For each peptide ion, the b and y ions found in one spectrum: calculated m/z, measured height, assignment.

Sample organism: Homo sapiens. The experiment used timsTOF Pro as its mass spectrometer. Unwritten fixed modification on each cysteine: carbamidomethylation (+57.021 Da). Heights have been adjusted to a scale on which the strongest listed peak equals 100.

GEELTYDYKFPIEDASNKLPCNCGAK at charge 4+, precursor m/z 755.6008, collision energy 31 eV
316.114 58 b3
429.198 67 b4
524.257 28 y9++
530.246 49 b5
549.245 75 y5
581.279 80 y10++
624.795 84 y11++
660.313 84 y12++
693.309 41 b6
717.827 51 y13++
782.348 28 y14++
806.328 40 y7
808.336 21 b7
919.412 42 y8
960.951 100 y17++
1047.507 57 y9
1164.043 33 y20++

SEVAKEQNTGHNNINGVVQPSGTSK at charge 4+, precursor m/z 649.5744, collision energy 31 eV
392.214 50 y4
402.217 61 y8++
479.246 49 y5
576.299 100 y6
644.325 22 b6
648.302 39 b12++
704.357 68 y7
705.324 65 b13++
761.866 39 b14++
772.384 27 b7
803.426 58 y8
818.887 42 b15++
847.398 77 b16++
912.453 43 y18++
959.516 47 y10

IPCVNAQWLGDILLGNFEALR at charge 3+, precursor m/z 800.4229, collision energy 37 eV
749.394 61 y6
783.382 100 b7
806.416 83 y7
919.500 67 y8
969.461 89 b8
1032.584 30 y9
1082.545 68 b9
1139.567 71 b10
1145.668 75 y10
1254.594 66 b11
1317.716 50 y12
1367.678 88 b12

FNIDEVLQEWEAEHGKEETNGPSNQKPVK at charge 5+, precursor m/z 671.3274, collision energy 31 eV
262.119 52 b2
343.234 65 y3
375.203 84 b3
449.261 71 y8++
471.329 10 y4
477.772 63 y9++
490.230 27 b4
585.317 85 y11++
599.388 28 y5
619.272 67 b5
713.430 67 y6
714.360 66 y13++
718.341 72 b6
778.407 27 y14++
800.462 32 y7
806.918 100 y15++
831.425 69 b7
875.448 20 y16++
897.515 59 y8
939.969 66 y17++
954.537 45 y9
959.483 51 b8
975.487 42 y18++
1298.670 27 y12

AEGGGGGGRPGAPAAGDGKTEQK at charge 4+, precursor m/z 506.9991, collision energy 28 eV
275.171 55 y2
315.130 52 b4
345.693 100 y6++
404.214 68 y3
431.717 98 y8++
505.262 47 y4
543.216 80 b8
551.280 88 y11++
690.378 87 y6
798.908 73 y17++
805.405 13 y7
827.419 97 y18++
862.427 41 y8
884.440 83 y20++
933.464 64 y9
1004.501 21 y10
1021.481 60 b13

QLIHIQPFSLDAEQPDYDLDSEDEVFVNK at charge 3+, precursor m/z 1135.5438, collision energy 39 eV
261.156 64 y2
360.224 34 y3
415.748 47 b7++
507.293 41 y4
589.340 43 b10++
606.361 44 y5
646.854 60 b11++
682.372 46 b12++
733.436 37 b6
746.893 71 b13++
810.923 51 b14++
844.370 29 y14++
892.897 100 y15++
977.557 44 b8
998.494 64 b17++
1066.505 51 y9
1294.616 14 y11
1400.627 21 y24++
1449.669 34 b25++
1523.204 29 b26++

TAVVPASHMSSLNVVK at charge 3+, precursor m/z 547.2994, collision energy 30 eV
272.160 82 b3
345.250 43 y3
459.293 73 y4
507.774 57 y9++
551.290 63 y10++
586.808 100 y11++
626.351 34 b7
635.335 47 y12++
659.409 37 y6
684.869 35 y13++
746.441 63 y7
769.922 6 y15++
877.481 48 y8
981.482 39 b10
1014.540 6 y9
1172.609 21 y11

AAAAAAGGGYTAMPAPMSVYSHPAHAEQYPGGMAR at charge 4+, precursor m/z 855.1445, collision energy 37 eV
285.156 48 b4
356.193 80 b5
440.211 43 y8++
484.251 85 b7
491.239 56 y5
588.292 100 y6
598.294 50 b9
692.825 40 y13++
751.356 35 y7
761.358 41 b10
804.870 42 y15++
862.405 56 b11
879.414 53 y8
886.402 70 y16++
933.443 24 b12
935.936 53 y17++
979.452 54 y18++
1064.483 41 b13
1079.494 16 y10
1093.499 40 y20++
1129.017 71 y21++
1177.544 56 y22++
1216.553 46 y11
1460.666 6 b17